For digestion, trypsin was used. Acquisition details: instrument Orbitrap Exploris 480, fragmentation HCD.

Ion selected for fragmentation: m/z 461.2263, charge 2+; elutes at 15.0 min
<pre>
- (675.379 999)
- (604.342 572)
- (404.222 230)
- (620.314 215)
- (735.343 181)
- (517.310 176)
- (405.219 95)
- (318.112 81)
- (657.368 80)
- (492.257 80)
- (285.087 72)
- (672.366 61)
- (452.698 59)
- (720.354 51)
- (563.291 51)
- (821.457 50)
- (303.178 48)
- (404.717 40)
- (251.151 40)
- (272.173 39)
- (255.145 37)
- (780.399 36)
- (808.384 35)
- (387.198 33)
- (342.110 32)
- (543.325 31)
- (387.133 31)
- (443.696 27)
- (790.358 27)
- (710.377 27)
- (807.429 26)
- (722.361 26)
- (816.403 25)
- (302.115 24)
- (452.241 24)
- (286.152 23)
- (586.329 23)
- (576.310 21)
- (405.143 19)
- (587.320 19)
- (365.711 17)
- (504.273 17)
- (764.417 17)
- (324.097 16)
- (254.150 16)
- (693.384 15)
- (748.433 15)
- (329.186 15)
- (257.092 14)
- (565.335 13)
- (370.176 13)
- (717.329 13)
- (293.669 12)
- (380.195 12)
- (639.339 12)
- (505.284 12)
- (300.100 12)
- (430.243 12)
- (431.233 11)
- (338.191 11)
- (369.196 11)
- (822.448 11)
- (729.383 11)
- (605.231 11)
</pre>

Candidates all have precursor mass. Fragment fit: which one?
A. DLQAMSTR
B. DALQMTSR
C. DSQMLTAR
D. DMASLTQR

D (DMASLTQR).

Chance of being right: 99%
Marked peaks:
* 675.38 = y6
* 604.34 = y5
* 404.22 = y3
* 517.31 = y4
* 318.11 = b3
* 657.37 = y6-H2O
* 303.18 = y2
* 387.20 = y3-NH3
* 387.13 = b4-H2O
* 286.15 = y2-NH3
* 586.33 = y5-H2O
* 405.14 = b4
* 587.32 = y5-NH3
* 329.19 = y6-H2O^2
* 293.67 = y5-H2O^2
* 300.10 = b3-H2O
* 338.19 = y6^2